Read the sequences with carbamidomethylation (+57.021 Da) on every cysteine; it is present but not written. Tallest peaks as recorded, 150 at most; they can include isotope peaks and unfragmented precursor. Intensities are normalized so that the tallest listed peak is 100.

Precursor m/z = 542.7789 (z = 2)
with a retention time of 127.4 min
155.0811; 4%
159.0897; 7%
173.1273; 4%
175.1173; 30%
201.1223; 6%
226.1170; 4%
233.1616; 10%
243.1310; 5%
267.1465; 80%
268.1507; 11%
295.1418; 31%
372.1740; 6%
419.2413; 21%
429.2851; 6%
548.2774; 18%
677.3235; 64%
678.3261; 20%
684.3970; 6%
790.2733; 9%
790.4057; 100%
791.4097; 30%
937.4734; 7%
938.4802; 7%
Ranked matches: {"FFIEEMLR": "99%"}
PTMs: none
Elemental formula: C51H77N11O13S
Calculated mass: 1083.5423 Da
Matched intensity: 88%
Backbone bonds with an ion: 6 of 7
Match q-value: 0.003
Measured neutral mass: 1083.543 Da
Assignments: y1 (175.1173), y3 (419.2413), y4 (548.2774), y5 (677.3235), y6 (790.4057), y7 (937.4734), b2 (295.1418), a2 (267.1465), internal IE (243.1310), internal IEE (372.1740), a2 isotope (268.1507), y5 isotope (678.3261), y6 isotope (791.4097), y7 isotope (938.4802)

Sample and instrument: Proteins were subjected to digestion with trypsin. The data come from Q Exactive.